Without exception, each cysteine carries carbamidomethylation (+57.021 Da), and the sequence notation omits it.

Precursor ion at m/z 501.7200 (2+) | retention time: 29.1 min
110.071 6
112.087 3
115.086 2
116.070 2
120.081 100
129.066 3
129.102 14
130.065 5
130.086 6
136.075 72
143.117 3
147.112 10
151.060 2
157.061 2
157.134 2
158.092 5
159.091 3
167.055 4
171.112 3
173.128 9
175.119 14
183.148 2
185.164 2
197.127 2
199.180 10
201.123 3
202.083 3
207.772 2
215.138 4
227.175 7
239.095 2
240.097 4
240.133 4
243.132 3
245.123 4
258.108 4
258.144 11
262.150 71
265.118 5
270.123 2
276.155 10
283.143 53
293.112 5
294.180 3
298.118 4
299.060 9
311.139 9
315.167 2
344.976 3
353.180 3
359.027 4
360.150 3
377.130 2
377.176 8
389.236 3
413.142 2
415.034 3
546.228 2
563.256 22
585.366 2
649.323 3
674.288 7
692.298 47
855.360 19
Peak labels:
- y1, 175.12
- y2, 262.15
- y3, 377.18
- y4, 563.26
- y5, 692.30
- y6, 855.36
- b2, 311.14
- y1-NH3, 158.09
- y2-NH3, 245.12
- y3-NH3, 360.15
- y4-NH3, 546.23
- y5-H2O, 674.29
- a2, 283.14
- int(YE-CO), 265.12
- int(YE), 293.11
- R-NH3 immonium, 112.09
- F immonium, 120.08
- Y immonium, 136.08
- W immonium, 159.09
Best candidate: FYEWDSR [firm, 99%]
Elemental formula: C47H59N11O14; Calculated monoisotopic mass: 1001.4243 Da; Cleavages seen: 6 of 6; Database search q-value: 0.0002; Order not fixed by the main ion series: none

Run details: Digest: trypsin. MS/MS on Q Exactive, fragmentation by HCD.